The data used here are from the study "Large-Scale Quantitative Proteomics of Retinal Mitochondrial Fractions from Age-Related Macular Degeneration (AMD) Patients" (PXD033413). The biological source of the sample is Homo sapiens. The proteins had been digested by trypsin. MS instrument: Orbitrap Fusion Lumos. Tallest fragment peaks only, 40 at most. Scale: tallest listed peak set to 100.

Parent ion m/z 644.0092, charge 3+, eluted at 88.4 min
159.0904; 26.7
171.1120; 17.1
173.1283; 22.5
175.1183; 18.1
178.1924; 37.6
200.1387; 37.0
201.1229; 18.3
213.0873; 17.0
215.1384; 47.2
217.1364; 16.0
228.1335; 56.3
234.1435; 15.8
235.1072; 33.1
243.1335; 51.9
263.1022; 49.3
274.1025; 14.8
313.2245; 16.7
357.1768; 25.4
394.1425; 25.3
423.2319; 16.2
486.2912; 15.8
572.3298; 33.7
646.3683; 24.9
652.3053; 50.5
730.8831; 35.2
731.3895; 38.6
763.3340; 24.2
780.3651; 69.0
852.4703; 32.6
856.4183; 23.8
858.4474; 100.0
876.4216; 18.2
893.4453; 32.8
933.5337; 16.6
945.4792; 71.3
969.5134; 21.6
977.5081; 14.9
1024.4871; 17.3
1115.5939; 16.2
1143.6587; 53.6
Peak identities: 234.1435 y2+; 933.5337 y8+; 1143.6587 y10+; 572.3298 y10++; 730.8831 y13++; 243.1335 b2+; 357.1768 b3+; 215.1384 a2+; 731.3895 y13++ 13C
Proposed sequence: LENIGMEPLEKLEVTSK - 90%
Modified residues: none
Chemical formula: C84H144N20O29S
Mass error: -3.7 ppm
Share of listed intensity explained: 25%
Bond coverage: 6 of 16
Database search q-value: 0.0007
Protein match: Trafficking protein particle complex subunit 9 (TRAPPC9, Q96Q05)
Location: 738-754
Residues the ladder does not order: L1-E2, G5-E7, P8-L9, E10-T15, S16-K17
Likely also present: DFMIQGGDFTR, charge 2, m/z 643.79; its peaks: 175.1183 y1+; 263.1022 b2+; 394.1425 b3+; 423.2319 y3+; 652.3053 y6+; 780.3651 y7+; 893.4453 y8+; 1024.4871 y9+